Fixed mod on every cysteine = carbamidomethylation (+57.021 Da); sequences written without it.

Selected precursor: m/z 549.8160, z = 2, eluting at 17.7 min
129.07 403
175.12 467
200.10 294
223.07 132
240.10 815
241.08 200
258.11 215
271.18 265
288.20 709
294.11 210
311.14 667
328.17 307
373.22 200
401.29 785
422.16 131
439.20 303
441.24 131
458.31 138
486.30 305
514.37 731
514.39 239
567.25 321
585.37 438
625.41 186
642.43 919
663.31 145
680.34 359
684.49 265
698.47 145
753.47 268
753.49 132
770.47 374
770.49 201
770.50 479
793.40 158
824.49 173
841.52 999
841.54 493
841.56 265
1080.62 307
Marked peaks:
* 175.12 = y1+
* 200.10 = int(QA)
* 240.10 = b2-H2O+
* 241.08 = b2-NH3+
* 258.11 = b2+
* 271.18 = y2-NH3+
* 288.20 = y2+
* 311.14 = b3-H2O+
* 328.17 = int(QAQ)
* 401.29 = y3+
* 439.20 = b4-H2O+
* 441.24 = int(AQQL)
* 514.37 = y4+
* 567.25 = b5-H2O+
* 625.41 = y5-NH3+
* 642.43 = y5+
* 680.34 = b6-H2O+
* 753.47 = y6-NH3+
* 770.49 = y6+
* 824.49 = y7-NH3+
* 841.52 = y7+
Putative peptide: EQAQQLLLR
Confidence: secure, 99%
Not ruled out: none close
Chemical formula: C47H83N15O15
Precursor mass error: -1.7 ppm
Matched intensity: 65%
Backbone bonds with an ion: 7 of 8
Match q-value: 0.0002
Residues the ladder does not order: E1-Q2

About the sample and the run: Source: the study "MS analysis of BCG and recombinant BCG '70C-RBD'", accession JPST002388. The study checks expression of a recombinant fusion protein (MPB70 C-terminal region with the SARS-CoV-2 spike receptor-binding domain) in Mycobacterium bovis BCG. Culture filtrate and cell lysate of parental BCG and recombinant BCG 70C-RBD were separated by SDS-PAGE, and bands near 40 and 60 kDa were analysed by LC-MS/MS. Sample details: organism: Mycobacterium bovis BCG; medium: Sauton medium; extract: SDS-PAGE gel band, in-gel trypsin digest. Proteins were digested with trypsin. MS used: TripleTOF 5600.